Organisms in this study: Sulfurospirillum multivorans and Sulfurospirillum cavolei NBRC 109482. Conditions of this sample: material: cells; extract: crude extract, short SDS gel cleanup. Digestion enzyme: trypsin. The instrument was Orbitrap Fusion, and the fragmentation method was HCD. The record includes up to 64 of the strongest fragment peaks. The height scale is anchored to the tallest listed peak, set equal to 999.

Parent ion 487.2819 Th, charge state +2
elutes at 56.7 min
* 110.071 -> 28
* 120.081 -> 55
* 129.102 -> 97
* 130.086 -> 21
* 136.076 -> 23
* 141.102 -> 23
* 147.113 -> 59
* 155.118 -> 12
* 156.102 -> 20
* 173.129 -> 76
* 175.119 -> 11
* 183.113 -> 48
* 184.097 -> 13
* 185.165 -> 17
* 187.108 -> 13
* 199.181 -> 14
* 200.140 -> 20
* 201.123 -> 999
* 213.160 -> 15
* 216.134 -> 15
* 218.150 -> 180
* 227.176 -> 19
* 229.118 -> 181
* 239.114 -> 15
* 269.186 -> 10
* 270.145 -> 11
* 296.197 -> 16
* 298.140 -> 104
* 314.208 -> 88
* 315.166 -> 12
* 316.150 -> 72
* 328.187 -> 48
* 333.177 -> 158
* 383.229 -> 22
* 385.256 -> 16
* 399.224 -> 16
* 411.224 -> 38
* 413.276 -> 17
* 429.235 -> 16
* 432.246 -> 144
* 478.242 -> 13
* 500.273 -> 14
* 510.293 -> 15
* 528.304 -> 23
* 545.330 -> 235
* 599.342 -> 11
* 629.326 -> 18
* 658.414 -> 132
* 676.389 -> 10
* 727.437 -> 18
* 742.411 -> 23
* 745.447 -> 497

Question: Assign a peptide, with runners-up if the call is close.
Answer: DLSLLVDAK (firm, 99%)

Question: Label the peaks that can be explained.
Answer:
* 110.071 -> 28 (n/a)
* 120.081 -> 55 (n/a)
* 129.102 -> 97 (y1-H2O)
* 130.086 -> 21 (y1-NH3)
* 136.076 -> 23 (n/a)
* 141.102 -> 23 (n/a)
* 147.113 -> 59 (y1)
* 155.118 -> 12 (n/a)
* 156.102 -> 20 (n/a)
* 173.129 -> 76 (n/a)
* 175.119 -> 11 (n/a)
* 183.113 -> 48 (n/a)
* 184.097 -> 13 (n/a)
* 185.165 -> 17 (int LV-CO)
* 187.108 -> 13 (n/a)
* 199.181 -> 14 (int LL-CO)
* 200.140 -> 20 (y2-H2O)
* 201.123 -> 999 (a2)
* 213.160 -> 15 (int LV)
* 216.134 -> 15 (n/a)
* 218.150 -> 180 (y2)
* 227.176 -> 19 (int LL)
* 229.118 -> 181 (b2)
* 239.114 -> 15 (n/a)
* 269.186 -> 10 (n/a)
* 270.145 -> 11 (n/a)
* 296.197 -> 16 (int LSL-H2O)
* 298.140 -> 104 (b3-H2O)
* 314.208 -> 88 (int LSL)
* 315.166 -> 12 (y3-H2O)
* 316.150 -> 72 (b3)
* 328.187 -> 48 (int LVD)
* 333.177 -> 158 (y3)
* 383.229 -> 22 (n/a)
* 385.256 -> 16 (n/a)
* 399.224 -> 16 (int LVDA)
* 411.224 -> 38 (b4-H2O)
* 413.276 -> 17 (int SLLV)
* 429.235 -> 16 (b4)
* 432.246 -> 144 (y4)
* 478.242 -> 13 (n/a)
* 500.273 -> 14 (n/a)
* 510.293 -> 15 (n/a)
* 528.304 -> 23 (y5-NH3)
* 545.330 -> 235 (y5)
* 599.342 -> 11 (n/a)
* 629.326 -> 18 (n/a)
* 658.414 -> 132 (y6)
* 676.389 -> 10 (n/a)
* 727.437 -> 18 (y7-H2O)
* 742.411 -> 23 (n/a)
* 745.447 -> 497 (y7)